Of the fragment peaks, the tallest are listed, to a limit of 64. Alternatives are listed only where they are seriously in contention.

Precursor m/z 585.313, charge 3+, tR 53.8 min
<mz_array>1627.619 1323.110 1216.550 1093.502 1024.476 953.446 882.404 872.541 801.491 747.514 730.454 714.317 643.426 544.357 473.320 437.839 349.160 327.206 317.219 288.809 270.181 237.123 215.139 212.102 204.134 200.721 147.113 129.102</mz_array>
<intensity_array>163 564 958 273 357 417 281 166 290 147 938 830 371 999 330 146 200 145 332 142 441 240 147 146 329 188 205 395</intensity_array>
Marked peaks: 544.357 y5, 730.454 y7, 714.317 b6, 953.446 b9, 129.102 y1-H2O, 643.426 y6, 1024.476 b10, 473.320 y4, 801.491 y8, 882.404 b8, 1093.502 b11-H2O, 147.113 y1, 872.541 y9
Putative IDs:
- [+42.0106]-ASQNRDPAAASVAAVRK, probability 99%
Modified residues: acetylation on the N-terminus; Chemical formula: C72H124N26O25; Explained intensity: 58%; From protein: Ubiquitin-conjugating enzyme E2 C (Ube2c, D3ZUW6); Organism: Rattus norvegicus

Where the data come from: Biological source: Rattus norvegicus. The protease here was trypsin. The spectra were recorded on Q Exactive.